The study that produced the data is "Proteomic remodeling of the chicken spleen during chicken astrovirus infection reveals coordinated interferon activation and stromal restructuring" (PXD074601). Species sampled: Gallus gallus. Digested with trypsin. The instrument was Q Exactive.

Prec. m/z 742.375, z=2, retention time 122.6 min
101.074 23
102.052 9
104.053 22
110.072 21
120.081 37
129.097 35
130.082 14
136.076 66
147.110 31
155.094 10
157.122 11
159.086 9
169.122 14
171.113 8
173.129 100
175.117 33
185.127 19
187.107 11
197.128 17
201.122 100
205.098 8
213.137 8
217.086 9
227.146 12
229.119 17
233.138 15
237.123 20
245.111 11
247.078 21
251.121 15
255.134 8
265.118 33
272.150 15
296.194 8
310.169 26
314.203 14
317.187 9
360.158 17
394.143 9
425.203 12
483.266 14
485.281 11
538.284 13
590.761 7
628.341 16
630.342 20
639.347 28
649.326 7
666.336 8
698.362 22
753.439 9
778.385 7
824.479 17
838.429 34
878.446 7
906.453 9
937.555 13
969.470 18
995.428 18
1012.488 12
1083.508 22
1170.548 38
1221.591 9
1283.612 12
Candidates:
1. SILSNMTAQLDYK | near certain, 99%
Modifications: none
Molecular formula: C64H106N16O22S
Matched intensity: 44%
Backbone bonds with an ion: 10 of 12
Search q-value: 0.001
Precursor neutral mass: 1482.735 Da
Order not shown by the fragments: S1-I2, T7-A8
Peaks accounted for: 104.053 -> immonium M; 136.076 -> immonium Y; 147.110 -> y1; 173.129 -> a2; 201.122 -> b2; 229.119 -> internal-LD; 296.194 -> b3-H2O; 310.169 -> y2; 314.203 -> b3; 425.203 -> y3; 538.284 -> y4; 649.326 -> y5-NH3; 666.336 -> y5; 838.429 -> y7; 969.470 -> y8; 1083.508 -> y9; 1170.548 -> y10; 1283.612 -> y11